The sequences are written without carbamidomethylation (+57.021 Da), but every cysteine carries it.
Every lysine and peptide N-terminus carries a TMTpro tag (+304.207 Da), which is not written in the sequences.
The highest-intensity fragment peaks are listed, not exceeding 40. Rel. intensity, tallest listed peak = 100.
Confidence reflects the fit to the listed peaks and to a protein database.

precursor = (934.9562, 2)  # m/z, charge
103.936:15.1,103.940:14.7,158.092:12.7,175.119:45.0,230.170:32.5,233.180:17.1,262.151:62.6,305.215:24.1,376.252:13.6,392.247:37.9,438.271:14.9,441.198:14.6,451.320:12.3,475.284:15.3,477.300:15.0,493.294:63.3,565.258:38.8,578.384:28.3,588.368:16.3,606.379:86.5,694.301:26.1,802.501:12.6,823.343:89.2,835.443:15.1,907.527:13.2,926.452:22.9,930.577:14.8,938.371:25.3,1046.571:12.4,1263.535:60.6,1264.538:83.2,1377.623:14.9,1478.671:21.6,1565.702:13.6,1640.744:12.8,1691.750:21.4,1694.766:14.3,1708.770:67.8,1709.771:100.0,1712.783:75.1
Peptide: STLPVEDEESSESR
Estimated confidence: 0.99
Monoisotopic mass: 1867.8972 Da
Precursor mass error: +0.4 ppm
Matched intensity: 60%
Bond coverage: 10 of 13
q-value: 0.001
Source protein: General transcription factor II-I (GTF2I, P78347)
Position in protein: 7-20
Taxon: Homo sapiens
Neutral mass: 1867.898 Da
Residues whose order the peaks leave open: P4-V5, S10-E12
Fragment matches: 175.119 -> y1, 262.151 -> y2, 565.258 -> y5, 694.301 -> y6, 823.343 -> y7, 938.371 -> y8, 1263.535 -> y11, 392.247 -> b1, 493.294 -> b2, 606.379 -> b3, 802.501 -> b5, 1046.571 -> b7, 158.092 -> y1-NH3, 475.284 -> b2-H2O, 588.368 -> b3-H2O, 578.384 -> a3, 926.452 -> p-NH3++, 441.198 -> internal PVED, 305.215 -> tag ion, 1264.538 -> y11 isotope

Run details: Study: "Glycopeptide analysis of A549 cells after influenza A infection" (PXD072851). Conditions of this sample: organism: Homo sapiens; influenza A virus; strain: A549; material: cells; fraction: F14. Protease used: trypsin. Fragmentation: HCD.